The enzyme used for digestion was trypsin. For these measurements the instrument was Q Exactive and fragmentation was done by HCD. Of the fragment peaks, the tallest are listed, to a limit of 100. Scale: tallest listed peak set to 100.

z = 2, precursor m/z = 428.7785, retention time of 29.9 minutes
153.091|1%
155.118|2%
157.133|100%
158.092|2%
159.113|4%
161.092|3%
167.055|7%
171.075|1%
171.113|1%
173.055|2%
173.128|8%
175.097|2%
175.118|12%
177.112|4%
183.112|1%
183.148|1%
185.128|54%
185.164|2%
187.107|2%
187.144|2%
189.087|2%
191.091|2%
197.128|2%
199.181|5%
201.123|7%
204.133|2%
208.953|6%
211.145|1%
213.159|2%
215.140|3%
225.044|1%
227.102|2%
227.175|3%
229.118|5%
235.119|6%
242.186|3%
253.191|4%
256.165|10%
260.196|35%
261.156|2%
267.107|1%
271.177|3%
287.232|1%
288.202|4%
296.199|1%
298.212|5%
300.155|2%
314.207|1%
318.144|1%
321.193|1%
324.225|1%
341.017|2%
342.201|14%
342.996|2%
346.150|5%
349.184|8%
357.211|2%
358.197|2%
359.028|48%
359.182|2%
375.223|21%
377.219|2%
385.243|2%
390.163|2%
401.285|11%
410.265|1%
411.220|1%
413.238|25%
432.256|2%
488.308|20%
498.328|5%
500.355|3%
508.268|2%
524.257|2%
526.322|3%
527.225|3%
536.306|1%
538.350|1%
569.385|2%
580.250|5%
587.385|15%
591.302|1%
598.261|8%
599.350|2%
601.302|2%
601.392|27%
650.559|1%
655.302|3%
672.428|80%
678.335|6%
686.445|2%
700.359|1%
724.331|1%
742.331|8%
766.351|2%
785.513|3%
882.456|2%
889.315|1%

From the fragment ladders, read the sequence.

The precursor ion at m/z 428.7785 carries charge 2+, so its neutral mass is 855.542 Da.

y series (read from the C-terminus; start 19.018, water plus a proton):
y2 260.196: +241.178 = maybe K + L/I; order not shown
y3 375.223: +115.027 = D
y4 488.308: +113.085 = L/I
y5 601.392: +113.084 = L/I
y6 672.428: +71.036 = A
y7 785.513: +113.085 = L/I
Mass difference, last y ion to MH+: 71.04 = A

Series: b; read from: N-terminus; start: a proton (1.007):
b2 185.128: +184.121 = maybe A + L/I; order not shown
b3 256.165: +71.037 = A

Putting the steps together: ALALLD[241.178]. This is not a full sequence. L = Leu or Ile.

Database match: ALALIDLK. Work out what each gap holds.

241.178 Da is LK, whose residues add up to 241.179.
Calculated mass 855.543 Da; observed 855.542 Da.

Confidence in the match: secure, 98%
What each peak is:
* 157.133 = a2
* 672.428 = y6
* 185.128 = b2
* 260.196 = y2
* 601.392 = y5
* 413.238 = internal ALID
* 375.223 = y3
* 488.308 = y4
* 342.201 = internal LID
* 256.165 = b3
* 201.123 = internal ID-CO
* 199.181 = internal LI-CO
* 229.118 = internal ID
* 298.212 = internal LAL
* 242.186 = y2-H2O
* 227.175 = internal LI
* 785.513 = y7
* 358.197 = y3-NH3
* 357.211 = y3-H2O
Probable second peptide in the scan: HPEYAVSVLLR (3+), giving y1 175.118, b2 235.119, y2 288.202, y3 401.285, y4 500.355, b4 527.225, y5 587.385, b5 598.261